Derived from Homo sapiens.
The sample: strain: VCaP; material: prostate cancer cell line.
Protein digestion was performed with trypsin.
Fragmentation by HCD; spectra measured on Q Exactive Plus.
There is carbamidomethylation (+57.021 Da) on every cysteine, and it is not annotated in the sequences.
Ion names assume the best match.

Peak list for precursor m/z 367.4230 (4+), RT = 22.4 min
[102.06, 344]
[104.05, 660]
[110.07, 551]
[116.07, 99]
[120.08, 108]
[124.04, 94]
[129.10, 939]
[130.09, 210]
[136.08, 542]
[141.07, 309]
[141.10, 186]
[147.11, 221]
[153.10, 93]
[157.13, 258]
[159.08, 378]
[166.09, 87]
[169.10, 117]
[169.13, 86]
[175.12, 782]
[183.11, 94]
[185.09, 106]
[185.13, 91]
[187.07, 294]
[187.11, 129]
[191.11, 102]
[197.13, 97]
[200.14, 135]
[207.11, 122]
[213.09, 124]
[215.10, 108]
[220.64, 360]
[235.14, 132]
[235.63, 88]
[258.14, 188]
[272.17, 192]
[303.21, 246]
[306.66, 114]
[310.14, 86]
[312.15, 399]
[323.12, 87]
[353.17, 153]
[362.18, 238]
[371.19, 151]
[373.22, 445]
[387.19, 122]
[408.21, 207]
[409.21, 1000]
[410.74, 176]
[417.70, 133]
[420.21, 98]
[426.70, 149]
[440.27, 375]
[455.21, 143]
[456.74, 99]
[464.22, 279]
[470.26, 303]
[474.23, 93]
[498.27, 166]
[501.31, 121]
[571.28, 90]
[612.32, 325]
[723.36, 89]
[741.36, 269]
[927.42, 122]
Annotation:
y1 +R: 175.12
y2 +K: 303.21
y3 +H: 440.27
y3++: 220.64
y5 +GN[Deamidated]: 612.32
y5++: 306.66
y6 +E: 741.36
y8++ +GE: 464.22
b2 +VD: 215.10
b3 +P: 312.15
b4 +P: 409.21
y6-H2O: 723.36
y6-H2O++: 362.18
y7-H2O++: 426.70
y8-H2O++: 455.21
a2: 187.11
internal GE-CO: 159.08
internal DP-CO: 185.09
internal GE: 187.07
internal DP: 213.09
internal DPP: 310.14
immonium E: 102.06
immonium M: 104.05
immonium H: 110.07
Best hit: VDPPMGEEGN[Deamidated]HKR (prob. 98%)
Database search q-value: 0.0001; Taxon: Homo sapiens; Measured neutral mass: 1465.663 Da; Residues whose order the peaks leave open: V1-D2, G6-E7, G9-N10